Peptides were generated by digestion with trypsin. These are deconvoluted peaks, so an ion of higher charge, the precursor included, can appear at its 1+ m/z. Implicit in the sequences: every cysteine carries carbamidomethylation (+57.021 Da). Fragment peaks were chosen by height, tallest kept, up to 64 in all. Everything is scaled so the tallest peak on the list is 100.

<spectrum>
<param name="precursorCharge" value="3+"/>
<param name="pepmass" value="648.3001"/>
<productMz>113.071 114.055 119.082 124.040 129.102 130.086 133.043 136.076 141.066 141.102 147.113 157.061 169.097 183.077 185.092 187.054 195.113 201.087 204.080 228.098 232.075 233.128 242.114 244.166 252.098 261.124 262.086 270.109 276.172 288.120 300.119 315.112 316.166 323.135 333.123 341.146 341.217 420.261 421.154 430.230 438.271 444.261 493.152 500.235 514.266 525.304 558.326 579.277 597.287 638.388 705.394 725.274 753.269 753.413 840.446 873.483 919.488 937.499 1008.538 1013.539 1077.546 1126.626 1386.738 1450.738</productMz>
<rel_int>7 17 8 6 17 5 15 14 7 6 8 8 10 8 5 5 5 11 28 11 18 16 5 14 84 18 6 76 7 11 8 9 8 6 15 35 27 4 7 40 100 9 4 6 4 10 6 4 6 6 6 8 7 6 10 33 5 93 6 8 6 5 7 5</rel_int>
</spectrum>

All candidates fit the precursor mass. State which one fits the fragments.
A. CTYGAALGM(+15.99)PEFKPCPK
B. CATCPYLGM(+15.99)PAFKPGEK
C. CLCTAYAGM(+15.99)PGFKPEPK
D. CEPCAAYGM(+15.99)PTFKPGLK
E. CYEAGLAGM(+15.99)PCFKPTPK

B - CATCPYLGM(+15.99)PAFKPGEK. Count of matched b and y ions: 3 for A, 11 for B, 2 for C, 1 for D and 2 for E.

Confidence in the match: 0.99
Peaks accounted for:
m/z 430.230: y4
m/z 873.483: y8
m/z 204.080: a2
m/z 232.075: b2
m/z 129.102: y1-H2O
m/z 133.043: a1
m/z 333.123: b3
m/z 136.076: immonium Y
m/z 315.112: b3-H2O
m/z 444.261: int(PAFK)
m/z 725.274: a6
m/z 147.113: y1
m/z 316.166: int(PAF)
m/z 1013.539: y10-CH4SO
m/z 421.154: int(CPY)
m/z 1386.738: y13-CH4SO
m/z 753.269: b6
m/z 1077.546: y10
m/z 705.394: y6
m/z 558.326: y5
m/z 1450.738: y13
m/z 130.086: y1-NH3
m/z 1126.626: y11-CH4SO
m/z 493.152: b4